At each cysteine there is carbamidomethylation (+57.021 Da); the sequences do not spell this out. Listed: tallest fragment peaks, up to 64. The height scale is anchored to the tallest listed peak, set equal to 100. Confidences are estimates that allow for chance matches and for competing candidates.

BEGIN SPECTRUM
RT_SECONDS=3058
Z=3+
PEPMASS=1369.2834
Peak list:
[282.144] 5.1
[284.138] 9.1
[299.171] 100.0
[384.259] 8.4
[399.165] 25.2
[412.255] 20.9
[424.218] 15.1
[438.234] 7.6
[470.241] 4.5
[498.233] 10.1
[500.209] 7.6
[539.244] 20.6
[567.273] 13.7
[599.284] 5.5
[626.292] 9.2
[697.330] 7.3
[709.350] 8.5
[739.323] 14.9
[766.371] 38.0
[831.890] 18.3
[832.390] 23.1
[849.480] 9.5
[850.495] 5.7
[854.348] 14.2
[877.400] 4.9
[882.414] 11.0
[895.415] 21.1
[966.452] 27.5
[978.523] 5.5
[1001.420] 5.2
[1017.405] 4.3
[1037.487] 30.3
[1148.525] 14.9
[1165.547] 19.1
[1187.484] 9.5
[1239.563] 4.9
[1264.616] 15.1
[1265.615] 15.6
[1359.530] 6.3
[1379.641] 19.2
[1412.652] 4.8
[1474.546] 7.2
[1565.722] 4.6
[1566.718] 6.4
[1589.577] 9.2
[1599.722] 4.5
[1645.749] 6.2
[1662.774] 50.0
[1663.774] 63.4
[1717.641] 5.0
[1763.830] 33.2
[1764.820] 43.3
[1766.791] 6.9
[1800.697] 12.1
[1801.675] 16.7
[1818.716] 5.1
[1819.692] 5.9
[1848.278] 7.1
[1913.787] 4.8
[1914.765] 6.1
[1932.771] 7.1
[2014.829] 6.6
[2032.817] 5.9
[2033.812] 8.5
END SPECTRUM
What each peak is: 424.218 y3 +YNK, 539.244 y4 +D, 709.350 y6 +GI, 766.371 y7 +G, 895.415 y8 +E, 966.452 y9 +A, 1037.487 y10 +A, 1165.547 y11 +Q, 1264.616 y12 +V, 1379.641 y13 +D, 1565.722 y14 +W, 1662.774 y15 +P, 831.890 y15++, 1763.830 y16 +T, 882.414 y16++, 299.171 b3 +AQV, 412.255 b4 +L, 849.480 b9, 978.523 b10 +E, 877.400 y8-H2O, 1148.525 y11-NH3, 1645.749 y15-NH3, 282.144 b3-NH3, 384.259 a4, 284.138 int(PW), 399.165 int(PWD), 438.234 int(PPSGV), 498.233 int(PWDV), 567.273 int(PPSGVE), 626.292 int(PWDVQ), 697.330 int(PWDVQA), 832.390 y15++ iso1, 1265.615 y12 iso1, 1566.718 y14 iso1, 1663.774 y15 iso1, 1764.820 y16 iso1
Peptide: AQVLPPSGVEGDDFGEGDDDQTITPWDVQAAEGGIDYNK
Assignment confidence: very strong
Modifications: none; Monoisotopic mass: 4104.8349 Da; Matched intensity: 78%; Backbone bonds with an ion: 17 of 38; Residues the ladder does not order: A1-V3, P5-V9, G11-I23, G34-I35, Y37-K39

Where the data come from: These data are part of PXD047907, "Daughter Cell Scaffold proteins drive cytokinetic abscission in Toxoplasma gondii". Sample organism: Toxoplasma gondii GT1. The protease used was trypsin. Tandem mass spectra were obtained on Q Exactive.